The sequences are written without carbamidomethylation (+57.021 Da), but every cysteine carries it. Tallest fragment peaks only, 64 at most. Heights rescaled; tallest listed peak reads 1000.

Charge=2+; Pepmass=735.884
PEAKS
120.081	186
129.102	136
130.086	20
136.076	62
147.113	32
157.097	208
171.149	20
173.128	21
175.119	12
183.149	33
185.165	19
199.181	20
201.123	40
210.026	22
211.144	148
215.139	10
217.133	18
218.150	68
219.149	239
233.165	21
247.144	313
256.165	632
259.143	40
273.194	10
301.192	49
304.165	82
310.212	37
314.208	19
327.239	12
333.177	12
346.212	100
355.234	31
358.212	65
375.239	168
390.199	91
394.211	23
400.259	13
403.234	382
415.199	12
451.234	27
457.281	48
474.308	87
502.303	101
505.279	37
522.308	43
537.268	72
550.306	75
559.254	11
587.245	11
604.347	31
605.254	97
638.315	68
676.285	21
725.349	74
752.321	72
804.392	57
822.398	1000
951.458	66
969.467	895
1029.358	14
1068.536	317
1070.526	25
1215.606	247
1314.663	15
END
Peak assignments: 147.113 -> y(1); 218.150 -> y(2); 333.177 -> y(3); 390.199 -> y(4); 537.268 -> y(5); 638.315 -> y(6); 725.349 -> y(7); 822.398 -> y(8); 969.467 -> y(9); 1068.536 -> y(10); 1215.606 -> y(11); 1314.663 -> y(12); 157.097 -> b(2); 256.165 -> b(3); 403.234 -> b(4); 502.303 -> b(5); 130.086 -> y(1)-17; 201.123 -> y(2)-17; 804.392 -> y(8)-18; 951.458 -> y(9)-18; 129.102 -> a(2); 375.239 -> a(4); 474.308 -> a(5); 219.149 -> internal VF-28; 247.144 -> internal VF; 346.212 -> internal VVF; 394.211 -> internal FVF; 605.254 -> internal PSTFGD; 120.081 -> imm(F)
Peptide: GVVFVFPSTFGDAK
ID confidence: firm, 99%
Modifications: none
Formula: C71H103N15O19
Share of listed intensity explained: 83%
Cleavages seen: 12 of 13
Observed mass: 1469.753 Da

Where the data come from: Taxon: Arabidopsis thaliana. Conditions of this sample: strain: Col-0; material: root; treatment: biotin 150 µM, 1 h; extract: streptavidin pull-down of biotinylated proteins. For digestion, trypsin was used. Instrument: Q Exactive HF. Charge deconvolution was applied to those fragments whose charge was readable.